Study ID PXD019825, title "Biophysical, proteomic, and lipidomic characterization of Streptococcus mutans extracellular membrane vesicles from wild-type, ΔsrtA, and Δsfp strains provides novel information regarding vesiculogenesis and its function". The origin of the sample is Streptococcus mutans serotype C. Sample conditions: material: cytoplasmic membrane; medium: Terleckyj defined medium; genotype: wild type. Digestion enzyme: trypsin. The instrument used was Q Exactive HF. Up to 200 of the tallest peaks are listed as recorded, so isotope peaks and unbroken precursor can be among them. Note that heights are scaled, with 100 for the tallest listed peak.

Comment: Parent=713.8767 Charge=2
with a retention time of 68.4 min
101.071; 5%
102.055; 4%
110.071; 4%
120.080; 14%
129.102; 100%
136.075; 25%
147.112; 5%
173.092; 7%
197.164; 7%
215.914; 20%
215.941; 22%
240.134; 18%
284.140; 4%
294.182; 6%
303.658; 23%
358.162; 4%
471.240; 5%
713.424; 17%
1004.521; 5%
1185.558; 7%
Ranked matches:
- KILEDIYEEKF | highly likely
Modifications: none | Elemental formula: C67H103N13O21 | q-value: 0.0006
Ions assigned: y2 294.182, y5(2+) 358.162, y9 1185.558, b8 1004.521, imm. E 102.055, imm. F 120.080, imm. Y 136.075